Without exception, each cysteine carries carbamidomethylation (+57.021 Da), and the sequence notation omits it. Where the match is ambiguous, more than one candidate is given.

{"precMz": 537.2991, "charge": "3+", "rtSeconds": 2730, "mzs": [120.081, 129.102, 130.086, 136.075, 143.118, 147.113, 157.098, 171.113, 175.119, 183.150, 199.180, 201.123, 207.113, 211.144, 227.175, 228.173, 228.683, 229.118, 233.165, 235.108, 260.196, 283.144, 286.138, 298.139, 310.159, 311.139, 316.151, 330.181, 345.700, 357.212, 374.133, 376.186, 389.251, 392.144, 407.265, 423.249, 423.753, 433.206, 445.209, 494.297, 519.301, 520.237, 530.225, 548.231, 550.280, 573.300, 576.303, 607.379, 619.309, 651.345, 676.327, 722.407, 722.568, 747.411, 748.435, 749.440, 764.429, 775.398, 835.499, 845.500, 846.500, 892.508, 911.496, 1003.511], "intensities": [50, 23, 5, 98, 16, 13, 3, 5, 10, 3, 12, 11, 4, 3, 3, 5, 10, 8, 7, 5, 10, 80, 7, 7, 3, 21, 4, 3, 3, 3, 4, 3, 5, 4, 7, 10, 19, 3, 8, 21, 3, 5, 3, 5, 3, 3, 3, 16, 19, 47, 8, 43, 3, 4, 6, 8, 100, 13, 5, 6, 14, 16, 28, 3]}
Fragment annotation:
* 147.113 = y1 +K
* 260.196 = y2 +L
* 407.265 = y3 +F
* 494.297 = y4 +S
* 607.379 = y5 +L
* 722.407 = y6 +D
* 835.499 = y7 +L
* 892.508 = y8 +G
* 228.173 = b2 +VK
* 357.212 = b3 +E
* 619.309 = b5 +FD
* 310.159 = b5^2+
* 775.398 = b7 +VG
* 1003.511 = b9 +LD
* 129.102 = y1-H2O
* 130.086 = y1-NH3
* 389.251 = y3-H2O
* 211.144 = b2-NH3
* 550.280 = b10-NH3^2+
* 286.138 = internal GLD
* 298.139 = internal DLS-H2O
* 316.151 = internal DLS
* 374.133 = internal EFD-H2O
* 392.144 = internal EFD
* 520.237 = internal KEFD
* 120.081 = imm F
Leading candidate: VKEFDVGLDLSFLK
Reliability: confident, 99%
PTMs: none
Chemical formula: C76H120N16O22
Precursor mass error: -0.5 ppm
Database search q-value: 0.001
Residues the ladder does not order: V1-K2, F4-D5

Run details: The sample was digested using trypsin. The measurements used Q Exactive HF as the mass spectrometer and HCD for fragmentation.